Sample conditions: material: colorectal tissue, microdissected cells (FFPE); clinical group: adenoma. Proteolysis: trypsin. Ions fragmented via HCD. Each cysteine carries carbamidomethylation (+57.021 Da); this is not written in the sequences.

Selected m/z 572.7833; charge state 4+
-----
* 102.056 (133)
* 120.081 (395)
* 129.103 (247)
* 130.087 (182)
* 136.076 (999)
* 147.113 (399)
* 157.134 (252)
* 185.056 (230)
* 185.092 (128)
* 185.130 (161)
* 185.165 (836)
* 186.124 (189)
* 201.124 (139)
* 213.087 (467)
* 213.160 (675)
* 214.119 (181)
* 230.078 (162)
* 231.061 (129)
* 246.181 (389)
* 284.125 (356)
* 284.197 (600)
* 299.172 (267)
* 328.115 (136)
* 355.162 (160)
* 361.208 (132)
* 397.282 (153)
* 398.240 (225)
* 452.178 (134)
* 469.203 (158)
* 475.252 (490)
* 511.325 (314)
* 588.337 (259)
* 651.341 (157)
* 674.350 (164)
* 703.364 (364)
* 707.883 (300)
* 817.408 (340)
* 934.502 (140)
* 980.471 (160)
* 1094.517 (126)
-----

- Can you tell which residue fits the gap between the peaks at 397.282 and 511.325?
  Peak-to-peak difference 114.043; matches asparagine (N), residue mass 114.043.

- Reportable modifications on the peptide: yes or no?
  No, none to report.

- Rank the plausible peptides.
  VIAINVDDPDAANYNDINDVK
Assignment confidence: 99%
Could also be: none close

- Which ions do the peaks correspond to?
    129.103 y1-H2O
  130.087 y1-NH3
  136.076 imm(Y)
  147.113 y1
  157.134 internal IA-CO
  185.092 internal DP-CO
  185.130 internal IA
  185.165 a2
  186.124 internal NV-CO
  213.087 internal DP
  213.160 b2
  214.119 internal NV
  230.078 internal ND
  231.061 internal DD
  246.181 y2
  284.125 internal PDA
  284.197 b3
  299.172 internal AIN
  328.115 internal DDP
  355.162 internal PDAA
  361.208 y3
  397.282 b4
  398.240 internal AINV
  469.203 internal PDAAN
  475.252 y4
  511.325 b5
  588.337 y5
  703.364 y6
  817.408 y7
  980.471 y8
  1094.517 y9

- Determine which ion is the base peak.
  Peak m/z 136.076 -> imm(Y): the immonium ion of tyrosine.

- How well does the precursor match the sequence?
  The theoretical m/z is 572.7815, which gives an error of +3.2 ppm.